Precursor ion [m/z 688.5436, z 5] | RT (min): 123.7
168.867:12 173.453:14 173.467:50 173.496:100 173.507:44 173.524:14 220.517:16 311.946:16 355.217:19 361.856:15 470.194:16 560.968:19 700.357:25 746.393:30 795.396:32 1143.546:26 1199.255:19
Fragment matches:
700.36: y6
1143.55: y10
795.40: y14(2+)
746.39: b8
Putative peptide: FQSAAIGALQEASEAYLVGLFEDTNLC[+58.0055]AIHAK (prob. 0.60)
Precursor neutral mass: 3437.682 Da

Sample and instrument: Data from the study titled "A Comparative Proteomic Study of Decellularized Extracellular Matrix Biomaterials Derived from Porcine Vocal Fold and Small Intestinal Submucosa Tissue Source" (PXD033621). Origin (species): Sus scrofa. The sample: material: small intestinal submucosa; treatment: decellularized (commercial). The proteins underwent trypsin digestion. MS/MS acquired on Orbitrap Fusion.